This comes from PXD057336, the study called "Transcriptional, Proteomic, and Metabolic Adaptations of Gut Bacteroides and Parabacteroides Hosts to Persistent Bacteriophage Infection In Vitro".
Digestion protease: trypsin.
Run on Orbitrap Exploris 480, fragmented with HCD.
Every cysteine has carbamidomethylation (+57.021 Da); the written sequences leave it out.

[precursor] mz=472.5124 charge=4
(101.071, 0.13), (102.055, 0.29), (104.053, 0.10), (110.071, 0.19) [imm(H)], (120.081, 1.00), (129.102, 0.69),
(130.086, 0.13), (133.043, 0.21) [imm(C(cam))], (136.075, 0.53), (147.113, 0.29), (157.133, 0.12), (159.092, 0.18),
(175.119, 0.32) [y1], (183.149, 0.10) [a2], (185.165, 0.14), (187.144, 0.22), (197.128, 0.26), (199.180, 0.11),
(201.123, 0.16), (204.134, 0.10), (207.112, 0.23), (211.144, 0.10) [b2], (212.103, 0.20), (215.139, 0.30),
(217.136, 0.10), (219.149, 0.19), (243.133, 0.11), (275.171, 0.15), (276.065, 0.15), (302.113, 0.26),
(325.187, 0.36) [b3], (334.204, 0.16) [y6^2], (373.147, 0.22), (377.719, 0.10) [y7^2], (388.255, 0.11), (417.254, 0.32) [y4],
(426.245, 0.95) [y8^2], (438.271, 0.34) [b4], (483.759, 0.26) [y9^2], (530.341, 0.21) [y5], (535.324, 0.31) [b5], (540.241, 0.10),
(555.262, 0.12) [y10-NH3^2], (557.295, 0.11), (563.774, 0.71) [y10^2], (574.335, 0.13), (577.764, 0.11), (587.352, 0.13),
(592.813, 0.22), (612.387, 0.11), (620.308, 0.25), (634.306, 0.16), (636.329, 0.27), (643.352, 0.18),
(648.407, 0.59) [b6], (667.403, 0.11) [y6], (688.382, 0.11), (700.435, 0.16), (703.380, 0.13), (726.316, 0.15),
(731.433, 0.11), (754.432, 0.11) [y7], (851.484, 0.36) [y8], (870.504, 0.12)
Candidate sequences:
1) IPNLPIICDPSHIGGKR (0.98)
Modified residues: only the fixed ones
Elemental formula: C83H139N25O23S
Mass error: +0.5 ppm
Matched intensity: 40%
Backbone bonds with an ion: 13 of 16
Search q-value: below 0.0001
Precursor neutral mass: 1886.020 Da
Residues whose order the peaks leave open: I1-P2, G14-K16